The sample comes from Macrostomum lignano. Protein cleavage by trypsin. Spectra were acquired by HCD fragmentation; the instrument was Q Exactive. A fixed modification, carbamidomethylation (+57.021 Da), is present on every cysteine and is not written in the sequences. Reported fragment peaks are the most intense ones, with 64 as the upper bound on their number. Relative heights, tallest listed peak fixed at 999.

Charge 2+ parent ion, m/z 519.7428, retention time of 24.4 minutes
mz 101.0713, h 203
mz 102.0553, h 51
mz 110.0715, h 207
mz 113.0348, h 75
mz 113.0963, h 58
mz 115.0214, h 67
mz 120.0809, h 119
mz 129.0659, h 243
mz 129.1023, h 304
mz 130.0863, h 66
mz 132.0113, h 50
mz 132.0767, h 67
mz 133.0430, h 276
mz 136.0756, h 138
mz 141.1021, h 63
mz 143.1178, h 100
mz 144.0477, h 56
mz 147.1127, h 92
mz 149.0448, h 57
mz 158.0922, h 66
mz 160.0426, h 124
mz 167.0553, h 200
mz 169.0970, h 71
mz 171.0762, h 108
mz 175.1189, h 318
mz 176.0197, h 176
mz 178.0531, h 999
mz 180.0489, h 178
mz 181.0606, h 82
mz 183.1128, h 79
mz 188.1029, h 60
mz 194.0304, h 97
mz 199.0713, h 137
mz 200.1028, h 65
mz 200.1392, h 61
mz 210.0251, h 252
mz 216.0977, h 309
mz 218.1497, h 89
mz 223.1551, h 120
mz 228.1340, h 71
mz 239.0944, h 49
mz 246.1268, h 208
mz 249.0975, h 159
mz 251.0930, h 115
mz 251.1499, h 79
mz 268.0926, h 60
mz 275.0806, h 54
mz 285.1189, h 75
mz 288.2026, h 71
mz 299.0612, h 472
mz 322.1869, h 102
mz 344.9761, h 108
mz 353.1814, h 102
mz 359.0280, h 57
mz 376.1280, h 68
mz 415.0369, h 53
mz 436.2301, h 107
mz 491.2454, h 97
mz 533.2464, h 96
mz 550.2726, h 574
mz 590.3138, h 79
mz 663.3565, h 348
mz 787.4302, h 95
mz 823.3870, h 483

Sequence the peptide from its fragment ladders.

The precursor ion at m/z 519.7428 carries charge 2+, so its neutral mass is 1037.471 Da.

For the y series, read from the C-terminus and start from water plus a proton (19.018):
y1 175.1189: +156.1011 = R
y2 322.1869: +147.0680 = F
y3 436.2301: +114.0432 = N
y4 550.2726: +114.0425 = N
y5 663.3565: +113.0839 = L/I
y6 823.3870: +160.0305 = C(+57.02)
From the final y ion to the whole peptide (MH+): 215.09 = a gap that could be N + T, or Q + S

Series: b; read from: N-terminus; start: a proton (1.007):
b2 216.0977: +215.0904 = a gap that could be N + T, or Q + S
b3 376.1280: +160.0303 = C(+57.02)

What the steps support is <215.0904>CLNNFR; they leave the rest open. Mass does not tell L from I, so L stands for either.

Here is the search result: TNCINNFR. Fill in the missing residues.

215.0904 Da is TN, whose residues add up to 215.091.
The whole peptide comes to 1037.471 Da, against 1037.471 measured.

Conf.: 99%
Matched peaks:
m/z 550.2726: y4
m/z 823.3870: y6
m/z 663.3565: y5
m/z 175.1189: y1
m/z 216.0977: b2
m/z 133.0430: imm C(cam)
m/z 199.0713: b2-NH3
m/z 120.0809: imm F
m/z 436.2301: y3
m/z 322.1869: y2
m/z 533.2464: y4-NH3
m/z 376.1280: b3
m/z 158.0922: y1-NH3
m/z 188.1029: a2